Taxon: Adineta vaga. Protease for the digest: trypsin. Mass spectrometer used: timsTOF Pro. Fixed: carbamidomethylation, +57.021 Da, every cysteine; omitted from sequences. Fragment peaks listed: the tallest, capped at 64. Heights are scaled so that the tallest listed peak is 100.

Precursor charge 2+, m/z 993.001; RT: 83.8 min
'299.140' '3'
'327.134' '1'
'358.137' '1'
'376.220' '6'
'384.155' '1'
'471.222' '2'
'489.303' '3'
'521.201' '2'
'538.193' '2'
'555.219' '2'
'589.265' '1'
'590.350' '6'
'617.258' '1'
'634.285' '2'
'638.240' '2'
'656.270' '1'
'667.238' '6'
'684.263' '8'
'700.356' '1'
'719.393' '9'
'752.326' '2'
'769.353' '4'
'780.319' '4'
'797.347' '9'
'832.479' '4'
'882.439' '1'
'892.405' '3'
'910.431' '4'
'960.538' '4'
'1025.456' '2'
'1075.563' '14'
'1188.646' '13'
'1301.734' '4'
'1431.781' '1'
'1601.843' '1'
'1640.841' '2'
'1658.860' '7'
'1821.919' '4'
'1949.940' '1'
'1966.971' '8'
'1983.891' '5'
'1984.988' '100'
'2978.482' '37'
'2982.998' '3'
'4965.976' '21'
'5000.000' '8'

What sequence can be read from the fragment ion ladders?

The precursor's neutral mass is 1983.987 Da, given m/z 993.001 and charge 2+.

y ladder, starting at 19.018 for water plus a proton, read from the C-terminus:
y? 376.220: +357.202 = a gap, left open
y? 489.303: +113.083 = L/I
y? 590.350: +101.047 = T
y? 719.393: +129.043 = E
y? 832.479: +113.086 = L/I
y? 960.538: +128.059 = Q
y? 1075.563: +115.025 = D
y? 1188.646: +113.083 = L/I
y? 1301.734: +113.088 = L/I
y? 1601.843: +300.109 = a gap (could be H + Y, or N + W, in either order)
y? 1658.860: +57.017 = G
y? 1821.919: +163.059 = Y
The gap from the last y ion to the whole peptide (MH+) is 163.08, which corresponds to Y

From a start of one proton (1.007), the b ions read from the N-terminal end:
b2 327.134: +326.127 = possibly Y + Y
b3 384.155: +57.021 = G
b5 555.219: +171.064 = a gap (could be G + N, in either order)
b6 684.263: +129.044 = E
b7 797.347: +113.084 = L/I
b8 910.431: +113.084 = L/I
b9 1025.456: +115.025 = D

Reading, N- to C-terminus: YYG(171.064 Da)ELLDQLETL(357.202 Da) (unresolved stretches are given as masses). Read L as L or I.

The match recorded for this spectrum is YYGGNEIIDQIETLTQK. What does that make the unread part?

171.064: GN, 171.064 by calculation
357.202: TQK, 357.201 by calculation
Peptide mass: 1983.979 Da (calculated).

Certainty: 99%
Fragment annotation: {"y(3)": 376.220, "y(4)": 489.303, "y(5)": 590.350, "y(6)": 719.393, "y(7)": 832.479, "y(8)": 960.538, "y(9)": 1075.563, "y(10)": 1188.646, "y(11)": 1301.734, "y(14)": 1601.843, "y(15)": 1658.860, "y(16)": 1821.919, "b(2)": 327.134, "b(3)": 384.155, "b(5)": 555.219, "b(6)": 684.263, "b(7)": 797.347, "b(8)": 910.431, "b(9)": 1025.456, "y(15)-H2O": 1640.841, "b(5)-NH3": 538.193, "b(6)-NH3": 667.238, "b(7)-NH3": 780.319, "a(2)": 299.140, "a(6)": 656.270, "a(7)": 769.353, "a(8)": 882.439, "precursor": 1984.988, "internal GGNE": 358.137}